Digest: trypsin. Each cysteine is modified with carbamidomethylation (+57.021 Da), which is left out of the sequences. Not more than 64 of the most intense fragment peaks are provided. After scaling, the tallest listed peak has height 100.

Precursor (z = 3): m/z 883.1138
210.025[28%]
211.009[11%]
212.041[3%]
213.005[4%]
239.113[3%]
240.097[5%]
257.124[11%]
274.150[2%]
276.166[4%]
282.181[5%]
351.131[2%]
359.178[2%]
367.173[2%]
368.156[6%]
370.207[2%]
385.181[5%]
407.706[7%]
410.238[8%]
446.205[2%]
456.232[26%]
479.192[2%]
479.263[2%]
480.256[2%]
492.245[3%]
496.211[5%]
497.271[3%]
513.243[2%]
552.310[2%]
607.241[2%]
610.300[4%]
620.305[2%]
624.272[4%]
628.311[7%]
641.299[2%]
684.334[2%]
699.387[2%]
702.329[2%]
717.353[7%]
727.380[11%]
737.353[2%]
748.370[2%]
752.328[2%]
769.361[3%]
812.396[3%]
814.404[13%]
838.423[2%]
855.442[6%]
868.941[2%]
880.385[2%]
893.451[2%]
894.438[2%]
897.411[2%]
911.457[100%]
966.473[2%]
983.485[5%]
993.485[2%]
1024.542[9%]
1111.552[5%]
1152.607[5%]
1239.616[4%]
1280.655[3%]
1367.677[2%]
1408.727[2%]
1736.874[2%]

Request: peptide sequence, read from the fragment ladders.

Precursor: m/z 883.1138; charge: 3+; neutral mass: 2646.320 Da.

The y-ion series, read from the C-terminus, with a start of 19.018 (water plus a proton):
y2 276.166: +257.148 = possibly E + K, or R + T
y4 492.245: +216.079 = possibly D + T, or E + S
y5 620.305: +128.060 = Q
y6 717.353: +97.048 = P
y7 814.404: +97.051 = P
y8 911.457: +97.053 = P
y9 1024.542: +113.085 = L/I
y10 1152.607: +128.065 = Q
y11 1280.655: +128.048 = Q
y12 1408.727: +128.072 = Q
What is left from the last y ion to MH+: 1238.60 = a gap that this step does not resolve

The b ladder begins at 1.007 (a proton) and is read from the N-terminus:
b(n) 282.181: +281.174 = a gap that this step does not resolve
b(n) 410.238: +128.057 = Q
b(n) 497.271: +87.033 = S
b(n) 628.311: +131.040 = M
b(n) 727.380: +99.069 = V
b(n) 855.442: +128.062 = Q
b(n) 1111.552: +256.110 = possibly Q + Q
b(n) 1239.616: +128.064 = Q
b(n) 1367.677: +128.061 = Q
b(n) 1736.874: +369.197 = a gap that this step does not resolve

Result: [281.174]QSMVQ[256.110]QQQQLPPPQ[216.079][257.148], incomplete where a mass is shown. L stands for leucine or isoleucine, which have the same mass.

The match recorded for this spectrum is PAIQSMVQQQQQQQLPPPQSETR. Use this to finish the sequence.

PAI accounts for the 281.174 gap (calc. 281.174).
QQ accounts for the 256.110 gap (calc. 256.117).
SE accounts for the 216.079 gap (calc. 216.075).
TR accounts for the 257.148 gap (calc. 257.149).
Calculated mass 2646.318 Da; observed 2646.320 Da.

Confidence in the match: 99%
Ion assignments: {"int. QQ": 257.124, "y2": 276.166, "b3": 282.181, "y6^2": 359.178, "int. QQL": 370.207, "int. QQQ": 385.181, "y7^2": 407.706, "b4": 410.238, "int. QSMV": 446.205, "y8^2": 456.232, "b5-18": 479.263, "y4": 492.245, "b5": 497.271, "int. QQQQ": 513.243, "b6-18": 610.300, "y5": 620.305, "b6": 628.311, "a7": 699.387, "y6": 717.353, "b7": 727.380, "y7": 814.404, "b8": 855.442, "y8-18": 893.451, "y8-17": 894.438, "y8": 911.457, "b9-17": 966.473, "y9": 1024.542, "b10": 1111.552, "y10": 1152.607, "b11": 1239.616, "y11": 1280.655, "b12": 1367.677, "y12": 1408.727, "b15": 1736.874}